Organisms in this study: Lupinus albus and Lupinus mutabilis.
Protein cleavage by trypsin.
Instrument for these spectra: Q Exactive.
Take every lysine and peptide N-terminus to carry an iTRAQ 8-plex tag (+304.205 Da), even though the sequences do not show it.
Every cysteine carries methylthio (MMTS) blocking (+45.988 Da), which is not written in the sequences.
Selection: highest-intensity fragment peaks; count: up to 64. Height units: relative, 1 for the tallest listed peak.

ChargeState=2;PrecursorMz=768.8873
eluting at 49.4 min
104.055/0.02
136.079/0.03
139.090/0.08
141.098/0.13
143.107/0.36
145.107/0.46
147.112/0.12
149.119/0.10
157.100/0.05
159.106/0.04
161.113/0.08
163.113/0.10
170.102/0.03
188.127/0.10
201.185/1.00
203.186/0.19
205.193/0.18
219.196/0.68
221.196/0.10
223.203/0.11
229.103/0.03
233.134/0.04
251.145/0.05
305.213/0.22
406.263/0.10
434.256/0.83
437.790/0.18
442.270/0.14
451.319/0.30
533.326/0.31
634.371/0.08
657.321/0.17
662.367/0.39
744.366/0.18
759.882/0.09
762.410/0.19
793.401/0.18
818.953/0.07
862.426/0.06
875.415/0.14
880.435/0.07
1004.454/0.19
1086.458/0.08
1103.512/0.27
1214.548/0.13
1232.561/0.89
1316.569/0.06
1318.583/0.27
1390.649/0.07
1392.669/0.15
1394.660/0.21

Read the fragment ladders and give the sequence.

The precursor at m/z 768.8873 with charge 2+ has a neutral mass of 1535.760 Da.

y fragments, read from the C-terminus, starting with one water and one proton (19.018):
y1 451.319: +432.301 = K(+304.21)
y? 744.366: +293.047 = a gap (residues unknown)
y? 875.415: +131.049 = M
y? 1004.454: +129.039 = E
y? 1103.512: +99.058 = V
What is left from the last y ion to MH+: 433.26 = E with the terminal +304.21

b series (read from the N-terminus; start 1.007, a proton):
b1 434.256: +433.249 = E with the terminal +304.21
b2 533.326: +99.070 = V
b3 662.367: +129.041 = E
b4 793.401: +131.034 = M
b5 880.435: +87.034 = S
b7 1086.458: +206.023 = a gap that fits C(+45.99) + G (order open)
Final b -> MH+ less water: 432.30 = K(+304.21)

Together the steps give EVEMS[206.023]K, with each open stretch written as its mass.

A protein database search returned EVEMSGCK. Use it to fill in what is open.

206.023 Da is GC[+45.9877], whose residues add up to 206.018.
Calculated mass 1535.761 Da; observed 1535.760 Da.

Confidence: firm
Peak assignments:
* 104.055 = M immonium
* 305.213 = tag ion
* 406.263 = a1
* 434.256 = b1
* 451.319 = y1
* 533.326 = b2
* 634.371 = a3
* 662.367 = b3
* 744.366 = y4
* 759.882 = precursor-H2O++
* 793.401 = b4
* 862.426 = b5-H2O
* 875.415 = y5
* 880.435 = b5
* 1004.454 = y6
* 1086.458 = b7
* 1103.512 = y7